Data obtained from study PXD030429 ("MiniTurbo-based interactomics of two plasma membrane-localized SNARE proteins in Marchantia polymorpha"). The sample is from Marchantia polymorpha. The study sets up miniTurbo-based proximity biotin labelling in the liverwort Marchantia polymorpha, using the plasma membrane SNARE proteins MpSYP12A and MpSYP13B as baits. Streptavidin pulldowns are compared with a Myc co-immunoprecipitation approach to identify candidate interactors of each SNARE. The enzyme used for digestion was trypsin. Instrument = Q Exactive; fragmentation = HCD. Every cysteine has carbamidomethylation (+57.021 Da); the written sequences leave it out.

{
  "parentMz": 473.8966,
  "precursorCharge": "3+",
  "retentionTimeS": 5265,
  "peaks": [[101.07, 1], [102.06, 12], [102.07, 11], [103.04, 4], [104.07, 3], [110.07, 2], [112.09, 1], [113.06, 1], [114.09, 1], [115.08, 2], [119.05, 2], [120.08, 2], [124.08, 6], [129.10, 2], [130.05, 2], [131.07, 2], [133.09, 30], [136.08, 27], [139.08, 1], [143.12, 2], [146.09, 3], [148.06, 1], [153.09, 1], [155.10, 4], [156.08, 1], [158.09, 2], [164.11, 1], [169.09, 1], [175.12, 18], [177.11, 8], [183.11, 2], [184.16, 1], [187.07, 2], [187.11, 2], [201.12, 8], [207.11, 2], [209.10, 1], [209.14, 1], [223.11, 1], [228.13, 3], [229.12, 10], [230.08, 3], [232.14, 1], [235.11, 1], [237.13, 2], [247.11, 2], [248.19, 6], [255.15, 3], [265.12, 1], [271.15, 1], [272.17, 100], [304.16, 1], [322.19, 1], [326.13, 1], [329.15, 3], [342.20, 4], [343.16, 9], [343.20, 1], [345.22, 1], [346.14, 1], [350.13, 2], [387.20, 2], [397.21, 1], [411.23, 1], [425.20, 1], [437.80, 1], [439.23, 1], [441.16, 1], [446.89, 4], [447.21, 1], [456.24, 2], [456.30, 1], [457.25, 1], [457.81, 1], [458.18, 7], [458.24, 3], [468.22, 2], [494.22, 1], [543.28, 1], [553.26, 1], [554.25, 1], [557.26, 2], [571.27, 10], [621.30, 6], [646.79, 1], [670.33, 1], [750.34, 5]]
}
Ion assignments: 175.12 -> y1; 272.17 -> y2; 387.20 -> y3; 458.24 -> y4; 621.30 -> y5; 750.34 -> y6; 229.12 -> b2; 342.20 -> b3; 571.27 -> b5; 158.09 -> y1-NH3; 255.15 -> y2-NH3; 553.26 -> b5-H2O; 554.25 -> b5-NH3; 201.12 -> a2; 543.28 -> a5; 187.07 -> int. AD; 207.11 -> int. YA-CO; 228.13 -> int. IN; 230.08 -> int. ND; 235.11 -> int. YA; 329.15 -> int. NDV; 343.16 -> int. DIN; 350.13 -> int. YAD; 102.06 -> E immonium; 112.09 -> R-NH3 immonium; 136.08 -> Y immonium
Call: IDINDVEYADPR (confident)
PTMs: none | Share of listed intensity explained: 60%